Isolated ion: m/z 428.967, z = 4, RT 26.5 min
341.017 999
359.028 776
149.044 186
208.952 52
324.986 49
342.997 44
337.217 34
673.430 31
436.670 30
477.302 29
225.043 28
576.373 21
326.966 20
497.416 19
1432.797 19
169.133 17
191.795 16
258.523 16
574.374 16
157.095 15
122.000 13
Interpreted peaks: 477.302 [y4], 576.373 [y5], 673.430 [y6], 337.217 [y6^2], 436.670 [b8^2]
Top candidate: KHDDSSDSPAPVTTKK
Estimated probability: 0.90
Modified residues: none
Formula: C71H117N21O28
Calculated mass: 1711.8377 Da
Bond coverage: 4 of 15
Neutral mass: 1711.839 Da

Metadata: The sample derives from Arabidopsis thaliana. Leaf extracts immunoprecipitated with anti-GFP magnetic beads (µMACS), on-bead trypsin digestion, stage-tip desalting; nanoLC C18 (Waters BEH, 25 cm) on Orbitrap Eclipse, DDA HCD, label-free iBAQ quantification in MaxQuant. Sample details: material: leaf; extract: anti-GFP immunoprecipitate, on-bead tryptic digest. Enzyme used for proteolysis: trypsin.